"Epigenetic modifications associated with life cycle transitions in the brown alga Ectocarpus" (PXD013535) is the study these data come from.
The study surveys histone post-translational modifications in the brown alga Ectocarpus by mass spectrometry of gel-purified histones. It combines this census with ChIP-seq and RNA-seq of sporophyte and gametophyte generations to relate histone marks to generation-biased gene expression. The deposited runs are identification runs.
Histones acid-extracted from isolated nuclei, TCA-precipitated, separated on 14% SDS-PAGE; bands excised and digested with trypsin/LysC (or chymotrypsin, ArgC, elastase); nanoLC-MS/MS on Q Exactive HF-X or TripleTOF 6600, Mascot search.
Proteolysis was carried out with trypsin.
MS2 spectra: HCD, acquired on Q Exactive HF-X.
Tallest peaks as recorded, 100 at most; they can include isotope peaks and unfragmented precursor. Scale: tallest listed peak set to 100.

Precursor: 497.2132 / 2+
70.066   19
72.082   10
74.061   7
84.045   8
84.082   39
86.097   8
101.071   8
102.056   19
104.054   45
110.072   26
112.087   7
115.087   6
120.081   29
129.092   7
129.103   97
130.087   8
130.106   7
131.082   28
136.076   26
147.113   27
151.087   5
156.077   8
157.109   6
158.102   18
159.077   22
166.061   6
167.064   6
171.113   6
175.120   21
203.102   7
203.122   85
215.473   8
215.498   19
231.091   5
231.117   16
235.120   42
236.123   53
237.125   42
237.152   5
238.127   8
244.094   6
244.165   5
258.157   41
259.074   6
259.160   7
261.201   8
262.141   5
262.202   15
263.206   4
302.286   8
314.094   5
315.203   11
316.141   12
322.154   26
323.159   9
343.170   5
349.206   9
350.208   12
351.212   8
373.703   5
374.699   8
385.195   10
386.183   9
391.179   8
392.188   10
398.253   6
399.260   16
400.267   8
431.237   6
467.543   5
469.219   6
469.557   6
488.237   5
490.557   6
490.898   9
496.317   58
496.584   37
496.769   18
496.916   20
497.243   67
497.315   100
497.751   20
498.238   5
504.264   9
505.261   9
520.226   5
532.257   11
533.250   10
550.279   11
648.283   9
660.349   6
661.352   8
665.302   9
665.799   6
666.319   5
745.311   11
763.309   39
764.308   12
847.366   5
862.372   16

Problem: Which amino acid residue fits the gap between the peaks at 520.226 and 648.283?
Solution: That is a gap of 128.057, so it matches glutamine (Q) (residue mass 128.059).

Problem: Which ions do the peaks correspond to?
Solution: 147.113 y1, 262.141 y2, 391.179 y3, 520.226 y4, 648.283 y5, 763.309 y6, 862.372 y7, 231.117 b2, 129.103 y1-H2O, 130.087 y1-NH3, 745.311 y6-H2O, 203.122 a2, 72.082 immonium V, 84.045 immonium E-H2O, 84.082 immonium K-NH3, 101.071 immonium Q, 102.056 immonium E, 104.054 immonium M, 130.106 y1-H2O iso1, 764.308 y6 iso1

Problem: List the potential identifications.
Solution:
1) MVDQEEDK	very high

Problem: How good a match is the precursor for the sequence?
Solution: m/z calculated: 497.2133. Resulting error: -0.2 ppm.

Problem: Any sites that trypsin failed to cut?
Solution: Count: 0.